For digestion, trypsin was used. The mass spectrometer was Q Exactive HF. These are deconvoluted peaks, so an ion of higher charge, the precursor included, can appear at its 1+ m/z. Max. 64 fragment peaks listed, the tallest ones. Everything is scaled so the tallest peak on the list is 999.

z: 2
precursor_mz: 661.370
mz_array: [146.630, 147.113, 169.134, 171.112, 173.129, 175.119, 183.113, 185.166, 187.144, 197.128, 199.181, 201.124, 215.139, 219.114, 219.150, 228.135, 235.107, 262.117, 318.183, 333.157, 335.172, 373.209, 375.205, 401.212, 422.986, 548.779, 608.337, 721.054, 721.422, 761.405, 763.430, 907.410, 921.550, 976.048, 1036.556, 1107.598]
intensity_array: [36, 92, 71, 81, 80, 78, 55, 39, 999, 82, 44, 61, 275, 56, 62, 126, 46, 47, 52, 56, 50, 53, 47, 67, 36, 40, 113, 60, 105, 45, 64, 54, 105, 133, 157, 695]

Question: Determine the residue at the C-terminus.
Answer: Lysine (K)

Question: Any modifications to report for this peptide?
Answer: No, nothing to report.

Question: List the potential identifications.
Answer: TIADSLINSFLK [99%]

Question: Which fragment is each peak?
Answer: {"147.113": "y1+", "608.337": "y5+", "721.422": "y6+", "921.550": "y8+", "1036.556": "y9+", "1107.598": "y10+", "215.139": "b2+", "197.128": "b2-H2O+", "187.144": "a2+", "173.129": "int. SL-CO", "183.113": "int. SL-H2O", "201.124": "int. SL", "228.135": "int. IN", "235.107": "int. SF"}

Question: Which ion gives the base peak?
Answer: m/z: 187.144 | Ion: a2+ | Description: the first 2 residues (TI), charge 1+, minus CO

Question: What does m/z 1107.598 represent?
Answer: What appears at m/z 1107.598 is y10+, namely the last 10 residues (ADSLINSFLK), charge 1+.

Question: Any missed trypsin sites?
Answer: Zero missed sites.